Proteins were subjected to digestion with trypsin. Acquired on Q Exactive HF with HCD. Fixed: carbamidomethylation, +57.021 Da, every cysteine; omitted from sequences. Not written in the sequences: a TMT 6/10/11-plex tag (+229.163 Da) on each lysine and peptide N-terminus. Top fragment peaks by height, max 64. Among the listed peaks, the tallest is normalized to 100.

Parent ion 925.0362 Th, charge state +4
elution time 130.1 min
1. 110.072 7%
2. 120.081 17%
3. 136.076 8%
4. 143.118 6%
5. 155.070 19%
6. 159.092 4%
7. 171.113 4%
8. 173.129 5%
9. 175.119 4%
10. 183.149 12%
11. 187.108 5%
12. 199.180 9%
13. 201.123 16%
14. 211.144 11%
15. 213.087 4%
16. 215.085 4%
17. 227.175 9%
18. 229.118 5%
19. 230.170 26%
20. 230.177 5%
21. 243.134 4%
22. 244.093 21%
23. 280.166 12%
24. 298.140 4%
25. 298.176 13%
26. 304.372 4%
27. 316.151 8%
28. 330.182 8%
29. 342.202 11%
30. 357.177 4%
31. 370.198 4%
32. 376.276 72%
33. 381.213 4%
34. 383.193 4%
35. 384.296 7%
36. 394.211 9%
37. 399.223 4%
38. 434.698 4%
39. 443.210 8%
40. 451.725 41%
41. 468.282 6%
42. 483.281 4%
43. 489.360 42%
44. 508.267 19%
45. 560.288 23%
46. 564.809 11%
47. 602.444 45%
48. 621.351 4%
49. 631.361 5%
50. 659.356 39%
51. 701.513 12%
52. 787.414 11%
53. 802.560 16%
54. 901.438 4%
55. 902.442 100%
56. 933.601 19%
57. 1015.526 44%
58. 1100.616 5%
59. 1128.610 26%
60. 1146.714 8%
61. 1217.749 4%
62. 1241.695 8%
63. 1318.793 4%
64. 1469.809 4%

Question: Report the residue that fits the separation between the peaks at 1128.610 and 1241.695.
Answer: The separation is 113.085, consistent with leucine or isoleucine (L/I) at residue mass 113.084.

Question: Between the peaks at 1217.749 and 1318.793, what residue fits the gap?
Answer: The separation is 101.044, consistent with threonine (T) at residue mass 101.048.

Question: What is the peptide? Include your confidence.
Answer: SENVQDLLLLDVTPLSLGIETAGGVMTVLIK
Probability correct: 99%

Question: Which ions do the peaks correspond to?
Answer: y(1) +K (376.276), y(2) +I (489.360), y(3) +L (602.444), y(4) +V (701.513), y(5) +T (802.560), y(6) +M (933.601), y(9) +GGV (1146.714), y(10) +A (1217.749), y(11) +T (1318.793), b(3) +SEN (560.288), b(4) +V (659.356), b(5) +Q (787.414), b(6) +D (902.442), b(7) +L (1015.526), b(8) +L (1128.610), b(9) +L (1241.695), b(11) +LD (1469.809), a(4) (631.361), a(8) (1100.616), internal-LG-CO (143.118), internal-LG (171.113), internal-VT-CO (173.129), internal-PL-CO (183.149), internal-LL-CO (199.180), internal-VT (201.123), internal-PL (211.144), internal-LL (227.175), internal-DL (229.118), internal-IE (243.134), internal-EN (244.093), internal-VTP-H2O (280.166), internal-DVT-H2O (298.140), internal-VTP (298.176), internal-DVT (316.151), internal-DLL (342.202), internal-QDL (357.177), internal-TPLS (399.223), internal-PLSLG (468.282), intact tag (230.170)